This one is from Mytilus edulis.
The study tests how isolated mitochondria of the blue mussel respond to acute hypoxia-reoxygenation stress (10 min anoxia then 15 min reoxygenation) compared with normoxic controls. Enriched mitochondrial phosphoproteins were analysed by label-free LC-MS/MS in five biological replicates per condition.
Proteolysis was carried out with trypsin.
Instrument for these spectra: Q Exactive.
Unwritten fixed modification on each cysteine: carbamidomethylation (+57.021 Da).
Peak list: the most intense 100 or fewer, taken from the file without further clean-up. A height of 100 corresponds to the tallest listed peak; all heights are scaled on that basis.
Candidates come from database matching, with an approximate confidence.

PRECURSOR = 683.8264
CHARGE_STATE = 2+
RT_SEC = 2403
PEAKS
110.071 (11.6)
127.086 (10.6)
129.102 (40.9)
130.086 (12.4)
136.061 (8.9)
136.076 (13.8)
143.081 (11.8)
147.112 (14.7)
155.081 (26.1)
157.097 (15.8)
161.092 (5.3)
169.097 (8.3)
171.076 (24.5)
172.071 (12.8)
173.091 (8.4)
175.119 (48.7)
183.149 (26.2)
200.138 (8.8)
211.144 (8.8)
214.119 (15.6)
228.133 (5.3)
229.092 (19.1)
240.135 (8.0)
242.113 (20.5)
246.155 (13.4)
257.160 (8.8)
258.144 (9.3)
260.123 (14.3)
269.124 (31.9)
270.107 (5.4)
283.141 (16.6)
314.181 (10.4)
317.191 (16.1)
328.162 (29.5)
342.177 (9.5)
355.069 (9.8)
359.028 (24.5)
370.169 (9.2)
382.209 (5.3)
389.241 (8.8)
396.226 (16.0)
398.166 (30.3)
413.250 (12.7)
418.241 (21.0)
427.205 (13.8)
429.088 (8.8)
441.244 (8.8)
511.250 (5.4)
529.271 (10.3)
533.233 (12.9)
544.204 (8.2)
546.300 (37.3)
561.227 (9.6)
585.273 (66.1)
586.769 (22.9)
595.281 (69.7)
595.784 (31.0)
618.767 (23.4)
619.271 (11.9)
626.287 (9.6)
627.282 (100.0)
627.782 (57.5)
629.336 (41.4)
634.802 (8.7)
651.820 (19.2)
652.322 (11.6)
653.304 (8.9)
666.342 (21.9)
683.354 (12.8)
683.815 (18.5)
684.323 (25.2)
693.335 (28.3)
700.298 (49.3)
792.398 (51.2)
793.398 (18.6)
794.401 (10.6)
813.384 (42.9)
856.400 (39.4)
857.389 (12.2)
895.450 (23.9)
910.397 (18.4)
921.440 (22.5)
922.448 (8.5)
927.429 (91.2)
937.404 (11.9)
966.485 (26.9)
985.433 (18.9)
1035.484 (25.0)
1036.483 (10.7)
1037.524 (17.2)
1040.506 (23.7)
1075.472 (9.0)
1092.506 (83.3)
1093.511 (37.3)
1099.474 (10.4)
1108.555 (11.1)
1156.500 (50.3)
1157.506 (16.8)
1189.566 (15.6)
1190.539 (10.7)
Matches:
#1 LPGNEYM(ox)QTAAR (very high)
Modified residues: oxidation on M7; Elemental formula: C57H91N17O20S; Theoretical neutral mass: 1365.6347 Da; Share of listed intensity explained: 49%; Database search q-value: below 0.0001; Source protein: V-type proton ATPase subunit H (MEDL_20398, A0A8S3RBV9); Protein positions: 167-178; Stretches of unproven order: none
What each peak is:
136.076 → imm. Y
175.119 → y1
183.149 → a2
211.144 → b2
246.155 → y2
269.124 → internal PGN
317.191 → y3
382.209 → b4
398.166 → internal PGNE
418.241 → y4
511.250 → b5
529.271 → y5-NH3
546.300 → y5
561.227 → internal PGNEY
595.281 → y11-CH4SO²⁺
595.784 → y11-CH4SO²⁺ M+1
618.767 → y11-NH3²⁺
619.271 → y11-NH3²⁺ M+1
627.282 → y11²⁺
627.782 → y11²⁺ M+1
629.336 → y6-CH4SO
693.335 → y6
792.398 → y7-CH4SO
793.398 → y7-CH4SO M+1
794.401 → y7-CH4SO M+2
856.400 → y7
921.440 → y8-CH4SO
922.448 → y8-CH4SO M+1
985.433 → y8
1035.484 → y9-CH4SO
1036.483 → y9-CH4SO M+1
1092.506 → y10-CH4SO
1093.511 → y10-CH4SO M+1
1099.474 → y9
1156.500 → y10
1157.506 → y10 M+1
1189.566 → y11-CH4SO